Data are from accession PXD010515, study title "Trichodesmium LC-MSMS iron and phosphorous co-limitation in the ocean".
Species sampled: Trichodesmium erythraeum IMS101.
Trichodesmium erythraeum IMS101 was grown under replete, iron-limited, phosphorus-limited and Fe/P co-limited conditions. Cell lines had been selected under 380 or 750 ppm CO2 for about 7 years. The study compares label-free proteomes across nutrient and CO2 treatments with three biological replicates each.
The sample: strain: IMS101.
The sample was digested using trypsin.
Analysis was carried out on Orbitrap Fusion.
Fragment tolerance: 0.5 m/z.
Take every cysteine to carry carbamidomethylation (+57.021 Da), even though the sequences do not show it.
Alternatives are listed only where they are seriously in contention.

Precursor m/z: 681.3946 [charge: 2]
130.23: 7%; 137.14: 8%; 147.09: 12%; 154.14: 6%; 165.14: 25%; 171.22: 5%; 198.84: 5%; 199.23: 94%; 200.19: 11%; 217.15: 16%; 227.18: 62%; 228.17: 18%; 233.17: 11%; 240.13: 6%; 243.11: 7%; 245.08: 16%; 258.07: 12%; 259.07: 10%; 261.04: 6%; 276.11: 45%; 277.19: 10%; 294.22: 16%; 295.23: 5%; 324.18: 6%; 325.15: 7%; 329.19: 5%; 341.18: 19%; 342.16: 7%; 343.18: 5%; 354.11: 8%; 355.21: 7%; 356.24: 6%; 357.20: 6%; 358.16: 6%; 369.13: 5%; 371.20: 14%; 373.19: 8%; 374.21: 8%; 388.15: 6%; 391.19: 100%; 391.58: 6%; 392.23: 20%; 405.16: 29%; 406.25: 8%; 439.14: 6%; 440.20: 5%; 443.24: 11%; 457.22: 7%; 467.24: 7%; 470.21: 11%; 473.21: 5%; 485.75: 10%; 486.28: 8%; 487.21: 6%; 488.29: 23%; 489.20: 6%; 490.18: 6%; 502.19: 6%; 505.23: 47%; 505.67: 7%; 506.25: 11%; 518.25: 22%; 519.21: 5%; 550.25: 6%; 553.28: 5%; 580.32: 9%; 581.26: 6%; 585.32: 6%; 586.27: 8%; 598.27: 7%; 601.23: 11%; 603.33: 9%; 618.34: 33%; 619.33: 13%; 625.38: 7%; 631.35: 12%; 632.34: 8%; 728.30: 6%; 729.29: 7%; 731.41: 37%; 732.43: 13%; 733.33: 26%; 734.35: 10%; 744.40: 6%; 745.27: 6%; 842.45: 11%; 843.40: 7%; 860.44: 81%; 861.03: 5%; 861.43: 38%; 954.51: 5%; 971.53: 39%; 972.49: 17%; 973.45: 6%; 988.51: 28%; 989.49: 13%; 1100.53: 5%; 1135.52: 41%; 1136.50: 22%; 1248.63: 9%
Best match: LLFQEILNPFK (very high)
Calculated monoisotopic mass: 1360.7755 Da; Precursor mass error: -0.6 ppm; Bond coverage: 10 of 10; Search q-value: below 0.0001; Protein: Radical SAM (Tery_0220, Q119W6); Residues: 220-230; Organism: Trichodesmium erythraeum; Order not shown by the fragments: none
Peak assignments: 147.09 -> y1, 294.22 -> y2, 391.19 -> y3, 505.23 -> y4, 618.34 -> y5, 731.41 -> y6, 860.44 -> y7, 988.51 -> y8, 1135.52 -> y9, 1248.63 -> y10, 227.18 -> b2, 374.21 -> b3, 502.19 -> b4, 631.35 -> b5, 744.40 -> b6, 971.53 -> b8, 276.11 -> y2-H2O, 373.19 -> y3-H2O, 488.29 -> y4-NH3, 842.45 -> y7-H2O, 485.75 -> y8-H2O++, 954.51 -> b8-NH3, 199.23 -> a2, 603.33 -> a5, 489.20 -> y4-NH3 M+1, 619.33 -> y5 M+1, 732.43 -> y6 M+1, 972.49 -> b8 M+1, 989.49 -> y8 M+1, 1136.50 -> y9 M+1